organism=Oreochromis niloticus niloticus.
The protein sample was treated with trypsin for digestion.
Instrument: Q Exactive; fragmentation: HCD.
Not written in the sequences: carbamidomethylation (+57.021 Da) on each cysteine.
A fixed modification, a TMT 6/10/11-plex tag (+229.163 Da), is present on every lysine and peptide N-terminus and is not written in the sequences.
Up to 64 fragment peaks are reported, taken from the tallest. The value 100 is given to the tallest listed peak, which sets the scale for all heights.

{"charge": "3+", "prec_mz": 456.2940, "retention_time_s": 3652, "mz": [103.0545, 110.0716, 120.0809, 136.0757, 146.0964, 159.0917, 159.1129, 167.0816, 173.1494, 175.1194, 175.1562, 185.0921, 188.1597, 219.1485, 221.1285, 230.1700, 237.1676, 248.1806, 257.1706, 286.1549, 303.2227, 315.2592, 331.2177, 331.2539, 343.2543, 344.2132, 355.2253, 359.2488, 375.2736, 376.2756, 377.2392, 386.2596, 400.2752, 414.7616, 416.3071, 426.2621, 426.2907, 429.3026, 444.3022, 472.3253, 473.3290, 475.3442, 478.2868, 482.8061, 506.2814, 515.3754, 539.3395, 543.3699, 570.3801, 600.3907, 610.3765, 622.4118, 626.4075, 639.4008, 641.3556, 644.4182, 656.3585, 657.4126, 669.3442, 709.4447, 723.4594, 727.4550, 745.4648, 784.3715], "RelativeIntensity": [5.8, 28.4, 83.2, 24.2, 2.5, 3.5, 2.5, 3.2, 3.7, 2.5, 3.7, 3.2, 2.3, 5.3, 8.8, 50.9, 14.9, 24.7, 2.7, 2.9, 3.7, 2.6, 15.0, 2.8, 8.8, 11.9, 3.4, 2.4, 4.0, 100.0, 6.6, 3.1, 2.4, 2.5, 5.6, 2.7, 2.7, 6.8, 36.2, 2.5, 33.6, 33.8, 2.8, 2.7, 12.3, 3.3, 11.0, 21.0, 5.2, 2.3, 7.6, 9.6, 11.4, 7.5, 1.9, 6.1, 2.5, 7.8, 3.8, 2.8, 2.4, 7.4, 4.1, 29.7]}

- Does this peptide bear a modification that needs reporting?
  No, there is none to report.

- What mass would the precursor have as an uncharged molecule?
  First m/z − 1.00728, then × 3: 1365.860 Da.

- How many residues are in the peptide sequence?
  Residues: 8.

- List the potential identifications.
  TLVTTFVK, very strong

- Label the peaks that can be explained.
  - 120.0809: imm. F
- 230.1700: intact tag
- 303.2227: a1
- 331.2177: b1
- 359.2488: y1-NH3
- 376.2756: y1
- 416.3071: a2
- 426.2907: b2-H2O
- 444.3022: b2
- 475.3442: y2
- 515.3754: a3
- 543.3699: b3
- 622.4118: y3
- 626.4075: b4-H2O
- 644.4182: b4
- 723.4594: y4
- 727.4550: b5-H2O
- 745.4648: b5

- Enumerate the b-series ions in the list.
  b1, b2, b3, b4 and b5.

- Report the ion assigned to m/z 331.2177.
  The signal at m/z 331.2177 is annotated b1: the first residue (T), charge 1+.

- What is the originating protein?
  Protein S100-A16 (si:ch211-105c13.3, A0A669EVB1), residues 7 to 14.